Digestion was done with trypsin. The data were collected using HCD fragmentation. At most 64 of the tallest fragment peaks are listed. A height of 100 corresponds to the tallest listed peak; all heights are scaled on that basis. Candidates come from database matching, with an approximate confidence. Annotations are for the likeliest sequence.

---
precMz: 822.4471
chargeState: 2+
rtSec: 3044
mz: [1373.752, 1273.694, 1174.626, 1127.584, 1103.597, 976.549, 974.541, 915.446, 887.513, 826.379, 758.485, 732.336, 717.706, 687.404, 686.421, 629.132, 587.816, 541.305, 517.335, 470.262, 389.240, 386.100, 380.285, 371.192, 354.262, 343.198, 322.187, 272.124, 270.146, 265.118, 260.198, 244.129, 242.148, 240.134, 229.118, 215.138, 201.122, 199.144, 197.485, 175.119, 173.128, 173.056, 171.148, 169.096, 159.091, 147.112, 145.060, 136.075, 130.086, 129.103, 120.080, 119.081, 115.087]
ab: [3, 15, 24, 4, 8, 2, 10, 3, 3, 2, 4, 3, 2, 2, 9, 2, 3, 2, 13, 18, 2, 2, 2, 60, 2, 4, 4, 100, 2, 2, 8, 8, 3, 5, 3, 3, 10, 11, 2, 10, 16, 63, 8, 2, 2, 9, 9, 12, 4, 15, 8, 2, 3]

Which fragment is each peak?
147.11 is y1 +K, 260.20 is y2 +L, 389.24 is y3 +E, 517.34 is y4 +K, 758.49 is y6 +LQ, 887.51 is y7 +E, 974.54 is y8 +S, 1103.60 is y9 +E, 1174.63 is y10 +A, 587.82 is y10++, 1273.69 is y11 +V, 173.06 is b1 +[Carbamyl]-E, 272.12 is b2 +V, 371.19 is b3 +V, 470.26 is b4 +V, 541.31 is b5 +A, 129.10 is y1-H2O, 130.09 is y1-NH3, 145.06 is a1, 244.13 is a2, 343.20 is a3, 171.15 is internal VV-CO, 199.14 is internal VV, 242.15 is internal LQ

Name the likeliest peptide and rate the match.
[Carbamyl]-EVVVAESELQKELK
How sure: secure

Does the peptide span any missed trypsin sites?
1: after K11.

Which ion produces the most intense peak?
The peak at m/z 272.124 is assigned to b2, which represents the first 2 residues (EV), charge 1+.

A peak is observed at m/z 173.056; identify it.
At m/z 173.056: b1, corresponding to the first residue (E), charge 1+.

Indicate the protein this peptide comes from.
Protein DPCD (DPCD, Q9BVM2), residues 175 to 188.